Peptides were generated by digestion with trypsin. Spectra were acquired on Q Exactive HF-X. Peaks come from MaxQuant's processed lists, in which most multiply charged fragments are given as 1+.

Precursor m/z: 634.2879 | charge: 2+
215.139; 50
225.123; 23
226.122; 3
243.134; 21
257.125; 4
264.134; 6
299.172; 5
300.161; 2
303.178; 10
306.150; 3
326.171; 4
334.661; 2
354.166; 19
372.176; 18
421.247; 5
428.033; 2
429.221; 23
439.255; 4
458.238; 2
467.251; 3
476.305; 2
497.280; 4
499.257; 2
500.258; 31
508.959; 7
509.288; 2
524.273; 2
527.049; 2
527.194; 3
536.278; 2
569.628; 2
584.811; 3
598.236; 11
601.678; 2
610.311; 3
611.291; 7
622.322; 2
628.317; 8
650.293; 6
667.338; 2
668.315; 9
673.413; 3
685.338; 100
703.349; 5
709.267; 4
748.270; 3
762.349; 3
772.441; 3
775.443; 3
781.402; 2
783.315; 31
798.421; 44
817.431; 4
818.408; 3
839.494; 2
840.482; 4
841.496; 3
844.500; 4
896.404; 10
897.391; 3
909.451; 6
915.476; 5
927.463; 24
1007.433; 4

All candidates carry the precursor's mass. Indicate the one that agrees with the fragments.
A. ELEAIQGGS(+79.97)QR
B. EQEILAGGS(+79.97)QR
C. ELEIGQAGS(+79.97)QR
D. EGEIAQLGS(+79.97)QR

Option C.

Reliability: confident
Annotated peaks: 303.178 (y2), 527.194 (y4), 598.236 (y5), 783.315 (y7), 896.404 (y8), 243.134 (b2), 372.176 (b3), 429.221 (y4-98), 500.258 (y5-98), 628.317 (y6-98), 709.267 (y6-17), 685.338 (y7-98), 798.421 (y8-98), 927.463 (y9-98), 1007.433 (y9-18), 225.123 (b2-18), 354.166 (b3-18), 467.251 (b4-18), 524.273 (b5-18), 215.139 (a2), 257.125 (int(GQA)), 299.172 (int(IGQ))